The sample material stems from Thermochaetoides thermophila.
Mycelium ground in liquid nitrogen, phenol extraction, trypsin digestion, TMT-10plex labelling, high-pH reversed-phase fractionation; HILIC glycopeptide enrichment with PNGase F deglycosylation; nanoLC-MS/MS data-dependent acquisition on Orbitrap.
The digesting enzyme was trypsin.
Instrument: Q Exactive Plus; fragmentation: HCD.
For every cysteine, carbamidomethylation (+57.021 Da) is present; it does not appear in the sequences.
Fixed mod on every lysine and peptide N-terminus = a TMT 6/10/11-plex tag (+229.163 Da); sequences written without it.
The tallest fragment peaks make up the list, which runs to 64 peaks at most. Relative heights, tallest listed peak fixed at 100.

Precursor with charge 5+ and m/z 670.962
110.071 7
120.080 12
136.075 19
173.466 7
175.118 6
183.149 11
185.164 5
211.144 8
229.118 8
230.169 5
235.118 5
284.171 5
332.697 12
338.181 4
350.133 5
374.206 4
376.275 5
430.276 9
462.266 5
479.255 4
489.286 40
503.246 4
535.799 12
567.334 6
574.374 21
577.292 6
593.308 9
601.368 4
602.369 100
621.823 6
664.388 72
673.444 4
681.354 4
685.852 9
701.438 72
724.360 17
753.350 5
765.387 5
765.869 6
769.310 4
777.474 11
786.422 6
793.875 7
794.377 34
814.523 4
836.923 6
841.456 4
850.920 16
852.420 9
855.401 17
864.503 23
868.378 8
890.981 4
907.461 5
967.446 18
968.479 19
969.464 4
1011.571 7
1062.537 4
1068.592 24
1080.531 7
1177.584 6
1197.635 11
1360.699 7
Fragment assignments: 175.118: y(1) +R, 430.276: y(4) +AIA, 567.334: y(5) +H, 284.171: y(5) 2+, 664.388: y(6) +P, 332.697: y(6) 2+, 777.474: y(7) +L, 864.503: y(8) +S, 1011.571: y(9) +F, 1068.592: y(10) +G, 1197.635: y(11) +E, 1360.699: y(12) +Y, 489.286: b(3) +TTG, 602.369: b(4) +I, 701.438: b(5) +V, 814.523: b(6) +L, 841.456: b(15) 2+, 890.981: b(16) 2+ +V, 574.374: a(4), 673.444: a(5), 183.149: int. PI-CO, 211.144: int. PI, 229.118: int. LD, 235.118: int. PH, 338.181: int. VTH, 350.133: int. YEG, 374.206: int. PIY, 503.246: int. PIYE, 110.071: immonium H, 120.080: immonium F, 136.075: immonium Y, 230.169: whole tag
Likeliest peptide: TTGIVLDSGDGVTHVVPIYEGFSLPHAIAR 0.99
Mods: only the fixed ones | Share of listed intensity explained: 66% | Backbone bonds with an ion: 16 of 29 | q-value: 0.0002 | Species: Chaetomium thermophilum